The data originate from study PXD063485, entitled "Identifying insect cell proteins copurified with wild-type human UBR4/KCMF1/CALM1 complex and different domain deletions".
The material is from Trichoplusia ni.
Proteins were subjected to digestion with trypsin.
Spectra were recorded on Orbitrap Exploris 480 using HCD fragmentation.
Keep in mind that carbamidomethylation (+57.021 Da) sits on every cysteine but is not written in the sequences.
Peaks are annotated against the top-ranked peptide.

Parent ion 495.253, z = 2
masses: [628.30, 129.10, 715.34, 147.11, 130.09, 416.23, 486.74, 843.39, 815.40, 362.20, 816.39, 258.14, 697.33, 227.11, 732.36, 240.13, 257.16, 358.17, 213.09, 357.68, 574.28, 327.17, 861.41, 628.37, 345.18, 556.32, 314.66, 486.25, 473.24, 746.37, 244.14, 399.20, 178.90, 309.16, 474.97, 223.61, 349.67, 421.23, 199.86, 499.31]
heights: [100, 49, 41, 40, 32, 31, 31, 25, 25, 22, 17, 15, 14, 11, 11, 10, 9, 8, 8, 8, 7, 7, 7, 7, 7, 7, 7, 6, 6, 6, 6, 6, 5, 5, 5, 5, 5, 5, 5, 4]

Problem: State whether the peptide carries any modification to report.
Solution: Negative.

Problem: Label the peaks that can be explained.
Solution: y1 147.11, y3 362.20, y5 574.28, y7 746.37, b2 244.14, b4 416.23, b6 628.30, b6++ 314.66, b7 715.34, b7++ 358.17, b8 843.39, y1-H2O 129.10, y1-NH3 130.09, y2-H2O 257.16, y2-NH3 258.14, y3-NH3 345.18, b2-NH3 227.11, b4-NH3 399.20, b7-H2O 697.33, a8 815.40, parent-H2O++ 486.25, parent-NH3++ 486.74, internal PD 213.09

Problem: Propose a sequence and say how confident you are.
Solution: SRATPDSQK
Estimated probability: 0.95

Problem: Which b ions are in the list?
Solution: b2, b4, b6, b7 and b8.